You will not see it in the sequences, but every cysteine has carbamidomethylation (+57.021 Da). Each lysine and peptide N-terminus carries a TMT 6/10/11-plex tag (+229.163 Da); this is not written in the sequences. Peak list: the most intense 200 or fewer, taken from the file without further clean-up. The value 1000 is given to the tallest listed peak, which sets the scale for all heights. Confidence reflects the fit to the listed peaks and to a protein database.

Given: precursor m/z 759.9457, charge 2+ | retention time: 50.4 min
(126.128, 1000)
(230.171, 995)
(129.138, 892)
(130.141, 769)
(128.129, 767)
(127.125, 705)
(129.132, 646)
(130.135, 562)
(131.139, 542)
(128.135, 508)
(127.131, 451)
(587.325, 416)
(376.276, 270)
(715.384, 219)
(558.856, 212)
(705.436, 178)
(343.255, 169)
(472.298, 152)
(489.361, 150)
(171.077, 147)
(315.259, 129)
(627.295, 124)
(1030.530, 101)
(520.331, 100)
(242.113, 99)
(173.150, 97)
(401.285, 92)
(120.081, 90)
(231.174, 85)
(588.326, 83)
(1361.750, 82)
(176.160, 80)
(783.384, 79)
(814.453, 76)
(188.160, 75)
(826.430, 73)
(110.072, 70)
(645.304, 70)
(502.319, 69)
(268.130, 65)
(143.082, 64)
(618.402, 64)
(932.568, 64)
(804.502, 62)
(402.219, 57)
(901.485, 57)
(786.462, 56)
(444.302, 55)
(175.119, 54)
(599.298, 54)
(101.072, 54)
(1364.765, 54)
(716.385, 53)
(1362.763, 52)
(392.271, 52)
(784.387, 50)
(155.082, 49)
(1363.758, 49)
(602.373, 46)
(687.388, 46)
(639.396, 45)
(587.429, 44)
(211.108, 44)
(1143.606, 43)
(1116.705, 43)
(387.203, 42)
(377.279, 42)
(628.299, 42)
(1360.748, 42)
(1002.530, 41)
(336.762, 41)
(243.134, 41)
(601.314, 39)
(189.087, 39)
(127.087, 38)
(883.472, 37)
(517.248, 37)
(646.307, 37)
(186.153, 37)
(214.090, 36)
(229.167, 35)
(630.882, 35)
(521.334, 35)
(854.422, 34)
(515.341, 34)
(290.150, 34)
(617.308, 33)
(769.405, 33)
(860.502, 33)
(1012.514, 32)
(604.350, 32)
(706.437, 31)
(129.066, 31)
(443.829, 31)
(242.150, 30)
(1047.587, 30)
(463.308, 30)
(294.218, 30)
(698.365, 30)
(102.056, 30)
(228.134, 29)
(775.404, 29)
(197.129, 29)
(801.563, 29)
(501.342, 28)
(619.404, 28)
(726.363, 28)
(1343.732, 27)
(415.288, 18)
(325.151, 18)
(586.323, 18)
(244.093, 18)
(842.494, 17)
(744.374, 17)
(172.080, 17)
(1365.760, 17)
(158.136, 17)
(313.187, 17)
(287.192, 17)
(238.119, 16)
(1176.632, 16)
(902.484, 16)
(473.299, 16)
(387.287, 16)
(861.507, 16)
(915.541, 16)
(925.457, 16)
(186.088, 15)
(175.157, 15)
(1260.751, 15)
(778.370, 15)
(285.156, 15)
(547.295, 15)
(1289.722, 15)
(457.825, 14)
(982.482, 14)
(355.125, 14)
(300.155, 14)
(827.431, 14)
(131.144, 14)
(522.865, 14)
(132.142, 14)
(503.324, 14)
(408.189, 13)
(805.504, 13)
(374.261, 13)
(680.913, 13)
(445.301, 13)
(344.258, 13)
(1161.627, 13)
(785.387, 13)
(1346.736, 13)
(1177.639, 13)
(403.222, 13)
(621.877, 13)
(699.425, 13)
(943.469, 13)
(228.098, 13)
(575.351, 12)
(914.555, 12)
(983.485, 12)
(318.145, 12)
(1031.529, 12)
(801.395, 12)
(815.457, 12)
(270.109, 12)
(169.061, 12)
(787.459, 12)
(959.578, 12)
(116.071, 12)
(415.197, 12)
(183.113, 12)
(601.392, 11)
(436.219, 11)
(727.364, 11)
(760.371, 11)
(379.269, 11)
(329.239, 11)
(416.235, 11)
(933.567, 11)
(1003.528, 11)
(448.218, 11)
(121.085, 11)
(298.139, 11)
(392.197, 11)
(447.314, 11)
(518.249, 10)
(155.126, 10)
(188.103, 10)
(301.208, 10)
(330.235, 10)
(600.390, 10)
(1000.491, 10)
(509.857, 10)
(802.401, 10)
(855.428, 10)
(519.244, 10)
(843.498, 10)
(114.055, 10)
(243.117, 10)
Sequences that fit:
1. LEDQVSELK 99%
Elemental formula: C61[13C]8H117N13[15N]2O22; Bonds covered: 8 of 8; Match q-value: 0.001; Measured neutral mass: 1517.877 Da; Cleavage: one end was not made by the enzyme; Residues whose order the peaks leave open: none
Fragment ions: immonium Q 101.072 | immonium E 102.056 | reporter 126.128 | reporter 127.125 | reporter 127.131 | reporter 128.129 | reporter 128.135 | reporter 129.132 | reporter 129.138 | reporter 130.135 | reporter 130.141 | reporter 131.139 | reporter 131.144 | reporter isotope 132.142 | intact tag 230.171 | intact tag isotope 231.174 | a1 315.259 | b1 343.255 | b1 isotope 344.258 | y1 376.276 | y1 isotope 377.279 | a2 444.302 | a2 isotope 445.301 | b2 472.298 | b2 isotope 473.299 | y2 489.361 | b3 587.325 | b3 isotope 588.326 | y3-H2O 600.390 | y3 618.402 | y3 isotope 619.404 | a4 687.388 | y4 705.436 | y4 isotope 706.437 | b4 715.384 | b4 isotope 716.385 | a5 786.462 | a5 isotope 787.459 | y5 804.502 | y5 isotope 805.504 | b5 814.453 | b5 isotope 815.457 | b6-H2O 883.472 | b6 901.485 | b6 isotope 902.484 | y6-H2O 914.555 | y6-NH3 915.541 | y6 932.568 | y6 isotope 933.567 | a7 1002.530 | a7 isotope 1003.528 | b7-H2O 1012.514 | b7 1030.530 | b7 isotope 1031.529 | y7 1047.587 | b8 1143.606 | y8 1176.632 | y8 isotope 1177.639

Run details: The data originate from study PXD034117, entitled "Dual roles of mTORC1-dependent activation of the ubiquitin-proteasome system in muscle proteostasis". The sample was obtained from Mus musculus. Conditions of this sample: material: skeletal muscle. The sample was digested using trypsin. What were the spectra measured on? Q Exactive HF.